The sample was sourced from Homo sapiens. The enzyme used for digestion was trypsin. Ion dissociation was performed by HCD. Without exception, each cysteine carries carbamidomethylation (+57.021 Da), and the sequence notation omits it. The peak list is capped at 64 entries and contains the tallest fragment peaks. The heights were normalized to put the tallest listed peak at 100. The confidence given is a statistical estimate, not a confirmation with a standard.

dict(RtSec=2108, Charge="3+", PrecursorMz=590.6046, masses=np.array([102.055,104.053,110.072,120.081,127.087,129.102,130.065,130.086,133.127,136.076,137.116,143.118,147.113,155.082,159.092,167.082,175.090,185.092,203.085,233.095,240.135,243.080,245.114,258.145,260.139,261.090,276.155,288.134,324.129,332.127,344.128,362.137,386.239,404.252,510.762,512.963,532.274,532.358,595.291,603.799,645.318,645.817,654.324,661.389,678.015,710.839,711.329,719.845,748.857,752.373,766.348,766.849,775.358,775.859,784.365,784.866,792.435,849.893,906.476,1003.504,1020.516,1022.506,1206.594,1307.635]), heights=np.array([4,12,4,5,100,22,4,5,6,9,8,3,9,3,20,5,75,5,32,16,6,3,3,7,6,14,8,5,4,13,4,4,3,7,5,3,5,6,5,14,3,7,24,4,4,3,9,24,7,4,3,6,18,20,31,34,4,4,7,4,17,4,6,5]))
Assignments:
* 102.055 = E immonium
* 104.053 = M immonium
* 129.102 = y1-H2O+
* 130.086 = y1-NH3+
* 147.113 = y1+
* 159.092 = W immonium
* 175.090 = a2+
* 203.085 = b2+
* 233.095 = internal-MT
* 243.080 = internal-ME-H2O
* 258.145 = y2-H2O+
* 260.139 = internal-TW-CO
* 261.090 = internal-ME
* 276.155 = y2+
* 288.134 = internal-TW
* 332.127 = b3+
* 344.128 = internal-EMT-H2O
* 362.137 = internal-EMT
* 386.239 = y3-H2O+
* 404.252 = y3+
* 510.762 = y8++
* 595.291 = y9-NH3++
* 603.799 = y9++
* 645.318 = y10-H2O++
* 645.817 = y10-NH3++
* 654.324 = y10++
* 661.389 = y5+
* 710.839 = y11-H2O++
* 711.329 = y11-NH3++
* 719.845 = y11++
* 775.358 = y12-H2O++
* 775.859 = y12-NH3++
* 784.365 = y12++
* 784.866 = y12++ isotope
* 792.435 = y6+
* 849.893 = y13++
* 906.476 = y7+
* 1020.516 = y8+
* 1206.594 = y9+
* 1307.635 = y10+
Peptide call: AMEMTWNNMEKKEK
Match confidence: high
Molecular formula: C74H120N20O24S3
Theoretical neutral mass: 1768.7946 Da
Species: Homo sapiens